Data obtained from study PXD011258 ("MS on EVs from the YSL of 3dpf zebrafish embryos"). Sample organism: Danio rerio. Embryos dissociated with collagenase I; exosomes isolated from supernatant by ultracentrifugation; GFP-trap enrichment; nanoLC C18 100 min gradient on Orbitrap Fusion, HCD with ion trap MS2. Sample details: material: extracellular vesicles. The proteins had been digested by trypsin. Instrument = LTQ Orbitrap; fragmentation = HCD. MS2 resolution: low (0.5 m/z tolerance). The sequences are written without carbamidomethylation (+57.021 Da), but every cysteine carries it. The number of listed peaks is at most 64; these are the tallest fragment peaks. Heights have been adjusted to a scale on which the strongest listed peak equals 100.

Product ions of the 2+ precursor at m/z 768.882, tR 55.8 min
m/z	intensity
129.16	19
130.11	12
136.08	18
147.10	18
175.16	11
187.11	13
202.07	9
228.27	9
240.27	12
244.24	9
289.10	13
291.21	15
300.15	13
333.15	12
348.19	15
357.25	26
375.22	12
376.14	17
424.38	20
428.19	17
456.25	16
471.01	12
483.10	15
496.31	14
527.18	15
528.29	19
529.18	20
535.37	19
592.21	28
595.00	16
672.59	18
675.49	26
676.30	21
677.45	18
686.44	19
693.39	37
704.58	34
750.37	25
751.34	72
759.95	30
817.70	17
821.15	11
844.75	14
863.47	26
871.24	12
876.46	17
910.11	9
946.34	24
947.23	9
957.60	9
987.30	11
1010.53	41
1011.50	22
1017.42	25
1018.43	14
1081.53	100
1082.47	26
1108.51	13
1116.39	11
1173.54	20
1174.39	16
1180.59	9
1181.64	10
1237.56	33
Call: ADIGVAM[Oxidation]GITGSDVSK
Certainty: high, 99%
Elemental formula: C63H109N17O25S; Explained intensity: 41%; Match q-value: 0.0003; Source protein: Sodium/potassium-transporting ATPase subunit alpha (atp1a2a, Q9DGL5); Protein positions: 722-737; Residues the ladder does not order: A1-D2, G8-I9, S12-D13, V14-S15
Peaks accounted for:
129.16  y1-H2O+
147.10  y1+
187.11  b2+
300.15  b3+
333.15  y3+
357.25  b4+
428.19  a5+
456.25  b5+
527.18  b6+
535.37  y5+
592.21  y6+
693.39  y7+
759.95  p-H2O++
863.47  y9+
1010.53  y10+
1011.50  y10+ iso1
1081.53  y11+
1082.47  y11+ iso1
1180.59  y12+
1237.56  y13+